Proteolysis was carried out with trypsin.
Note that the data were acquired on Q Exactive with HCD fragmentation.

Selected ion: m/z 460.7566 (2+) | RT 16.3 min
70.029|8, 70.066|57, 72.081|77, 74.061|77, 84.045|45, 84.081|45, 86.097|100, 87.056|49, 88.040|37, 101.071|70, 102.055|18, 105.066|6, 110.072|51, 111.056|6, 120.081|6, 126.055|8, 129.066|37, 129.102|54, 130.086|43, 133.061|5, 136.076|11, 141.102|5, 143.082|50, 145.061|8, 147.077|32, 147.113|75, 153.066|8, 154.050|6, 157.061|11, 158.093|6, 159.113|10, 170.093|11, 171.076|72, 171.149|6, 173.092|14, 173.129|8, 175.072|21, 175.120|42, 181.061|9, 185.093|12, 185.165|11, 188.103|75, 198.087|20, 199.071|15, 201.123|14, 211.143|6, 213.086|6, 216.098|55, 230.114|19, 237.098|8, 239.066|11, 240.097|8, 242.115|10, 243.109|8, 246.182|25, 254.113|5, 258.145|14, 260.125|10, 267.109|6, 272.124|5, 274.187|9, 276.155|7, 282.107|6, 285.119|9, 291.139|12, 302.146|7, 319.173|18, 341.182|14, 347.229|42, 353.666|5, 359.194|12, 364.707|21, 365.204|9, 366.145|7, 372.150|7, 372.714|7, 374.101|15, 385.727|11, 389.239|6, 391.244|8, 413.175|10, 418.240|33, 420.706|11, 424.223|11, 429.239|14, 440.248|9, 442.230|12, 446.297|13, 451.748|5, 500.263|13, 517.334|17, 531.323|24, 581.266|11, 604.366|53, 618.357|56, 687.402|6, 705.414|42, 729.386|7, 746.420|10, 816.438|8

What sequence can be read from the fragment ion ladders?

The precursor at m/z 460.7566 with charge 2+ has a neutral mass of 919.499 Da.

y series, read from the C-terminus, starting from water plus a proton (19.018):
y1 147.113: +128.095 = K
y2 246.182: +99.069 = V
y3 347.229: +101.047 = T
y4 446.297: +99.068 = V
y5 517.334: +71.037 = A
y6 604.366: +87.032 = S
y7 705.414: +101.048 = T
Intact peptide (MH+) less the final y ion: 215.09 = possibly N + T, or Q + S

Reading, N- to C-terminus: [215.09 Da]TSAVTVK (unresolved stretches are given as masses).

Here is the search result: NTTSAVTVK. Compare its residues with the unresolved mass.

215.09 Da is NT, whose residues add up to 215.091.
The peptide's calculated mass is 919.497 Da.

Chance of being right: 99%
Annotation: 72.08 = immonium V, 74.06 = immonium T, 84.08 = immonium K-NH3, 87.06 = a1, 129.10 = y1-H2O, 130.09 = y1-NH3, 147.11 = y1, 188.10 = a2, 198.09 = b2-H2O, 199.07 = b2-NH3, 216.10 = b2, 242.12 = int TSA-H2O, 246.18 = y2, 258.15 = int SAV, 260.13 = int TSA, 347.23 = y3, 359.19 = int TSAV, 446.30 = y4, 451.75 = precursor-H2O^2, 517.33 = y5, 604.37 = y6, 687.40 = y7-H2O, 705.41 = y7